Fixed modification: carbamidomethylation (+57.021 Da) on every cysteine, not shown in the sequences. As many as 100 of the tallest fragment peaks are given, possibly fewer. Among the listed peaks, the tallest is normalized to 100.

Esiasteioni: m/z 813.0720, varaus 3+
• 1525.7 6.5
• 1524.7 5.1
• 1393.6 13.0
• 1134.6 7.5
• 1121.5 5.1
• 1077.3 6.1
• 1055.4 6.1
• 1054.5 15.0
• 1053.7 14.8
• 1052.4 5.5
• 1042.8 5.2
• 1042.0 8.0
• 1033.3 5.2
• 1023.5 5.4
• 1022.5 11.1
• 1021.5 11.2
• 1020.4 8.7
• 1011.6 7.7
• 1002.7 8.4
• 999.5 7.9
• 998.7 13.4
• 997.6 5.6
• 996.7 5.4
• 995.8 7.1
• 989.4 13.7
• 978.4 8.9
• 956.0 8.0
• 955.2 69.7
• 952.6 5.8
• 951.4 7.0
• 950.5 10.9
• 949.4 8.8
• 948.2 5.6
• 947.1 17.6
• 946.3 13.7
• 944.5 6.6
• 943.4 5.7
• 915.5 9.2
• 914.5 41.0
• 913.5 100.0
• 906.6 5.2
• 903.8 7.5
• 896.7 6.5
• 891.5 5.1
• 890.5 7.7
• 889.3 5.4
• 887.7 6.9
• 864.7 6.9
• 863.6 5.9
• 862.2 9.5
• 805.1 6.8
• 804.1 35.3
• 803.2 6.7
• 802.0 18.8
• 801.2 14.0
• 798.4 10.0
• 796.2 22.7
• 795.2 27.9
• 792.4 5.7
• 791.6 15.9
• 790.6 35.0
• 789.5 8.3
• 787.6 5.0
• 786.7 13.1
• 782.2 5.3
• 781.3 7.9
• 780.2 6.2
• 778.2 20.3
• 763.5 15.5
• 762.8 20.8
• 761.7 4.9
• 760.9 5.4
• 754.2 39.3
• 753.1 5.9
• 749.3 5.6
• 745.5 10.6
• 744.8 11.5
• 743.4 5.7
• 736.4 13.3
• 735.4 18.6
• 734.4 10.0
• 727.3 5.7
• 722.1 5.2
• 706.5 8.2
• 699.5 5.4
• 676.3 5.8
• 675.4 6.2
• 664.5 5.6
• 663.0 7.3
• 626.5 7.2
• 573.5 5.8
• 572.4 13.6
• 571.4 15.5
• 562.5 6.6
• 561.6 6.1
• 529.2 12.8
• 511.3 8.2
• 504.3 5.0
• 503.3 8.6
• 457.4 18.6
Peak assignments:
y9	913.5
y20++	955.2
y9 13C	914.5
b17-H2O++	754.2
b17++	762.8
y9++	457.4
b23++	1054.5
y16++	801.2
y21++	998.7
b16-H2O	1393.6
b6	529.2
y8-H2O	798.4
b19++	862.2
b16++	706.5
b6-H2O	511.3
y22++	1042.0
y14++	722.1
y19++	906.6
b17	1524.7
Matches:
1. GSPLSSPPGGASNSQSLPTGPVMSPK - 90%
Modified residues: none; Monoisotopic mass: 2436.1955 Da; Share of listed intensity explained: 35%; Cleavages seen: 10 of 25; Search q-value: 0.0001; Precursor neutral mass: 2436.194 Da; Order not shown by the fragments: G1-L4, P8-G10, A11-S12, N13-S16, P18-T19, G20-M23, S24-K26

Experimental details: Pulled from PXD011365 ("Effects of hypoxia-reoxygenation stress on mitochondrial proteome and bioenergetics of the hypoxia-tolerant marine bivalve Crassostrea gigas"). Organism of origin: Magallana gigas. Sample conditions: material: gill mitochondria; extract: phosphoprotein-enriched mitochondrial proteins. Protein digestion was performed with trypsin. The fragment scans are low resolution (about ±0.5 m/z).